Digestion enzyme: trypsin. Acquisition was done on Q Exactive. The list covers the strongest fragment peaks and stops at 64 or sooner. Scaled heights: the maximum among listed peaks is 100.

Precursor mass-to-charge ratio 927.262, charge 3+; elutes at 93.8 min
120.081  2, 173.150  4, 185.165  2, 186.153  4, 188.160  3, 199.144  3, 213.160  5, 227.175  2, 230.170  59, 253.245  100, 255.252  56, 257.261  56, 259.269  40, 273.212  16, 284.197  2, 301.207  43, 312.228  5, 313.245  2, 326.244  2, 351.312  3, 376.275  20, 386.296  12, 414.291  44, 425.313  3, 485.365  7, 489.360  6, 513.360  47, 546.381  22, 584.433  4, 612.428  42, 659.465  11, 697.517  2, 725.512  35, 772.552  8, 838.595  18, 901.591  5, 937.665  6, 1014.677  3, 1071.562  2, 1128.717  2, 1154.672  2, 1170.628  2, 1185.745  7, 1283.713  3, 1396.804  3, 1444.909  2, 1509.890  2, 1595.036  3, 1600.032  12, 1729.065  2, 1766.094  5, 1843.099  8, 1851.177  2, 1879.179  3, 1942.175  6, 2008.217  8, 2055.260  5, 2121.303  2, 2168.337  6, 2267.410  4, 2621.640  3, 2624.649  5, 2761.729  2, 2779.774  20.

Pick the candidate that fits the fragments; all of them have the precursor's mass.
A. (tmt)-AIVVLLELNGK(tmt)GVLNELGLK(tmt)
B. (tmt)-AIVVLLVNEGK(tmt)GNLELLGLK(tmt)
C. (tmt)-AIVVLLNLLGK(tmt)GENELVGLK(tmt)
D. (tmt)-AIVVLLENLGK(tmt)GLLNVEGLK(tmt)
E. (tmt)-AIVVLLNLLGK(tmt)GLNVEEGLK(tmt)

B. In terms of matched b and y ions, the counts are 15 for A, 28 for B, 13 for C, 13 for D and 13 for E.

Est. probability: 99%
Assignments: 185.165 -> internal IV-CO, 199.144 -> internal VV, 213.160 -> internal IV, 227.175 -> internal LL, 230.170 -> whole tag, 273.212 -> a1, 284.197 -> internal LLG, 301.207 -> b1, 312.228 -> internal IVV, 326.244 -> internal VLL, 376.275 -> y1, 386.296 -> a2, 414.291 -> b2, 425.313 -> internal IVVL, 485.365 -> a3, 489.360 -> y2, 513.360 -> b3, 546.381 -> y3, 584.433 -> a4, 612.428 -> b4, 659.465 -> y4, 697.517 -> a5, 725.512 -> b5, 772.552 -> y5, 838.595 -> b6, 901.591 -> y6, 937.665 -> b7, 1014.677 -> y7, 1128.717 -> y8, 1185.745 -> y9, 1595.036 -> b11, 1600.032 -> y11, 1729.065 -> y12, 1766.094 -> b13, 1843.099 -> y13, 1851.177 -> a14, 1879.179 -> b14, 1942.175 -> y14, 2008.217 -> b15, 2055.260 -> y15, 2121.303 -> b16, 2168.337 -> y16, 2267.410 -> y17, 2779.774 -> prec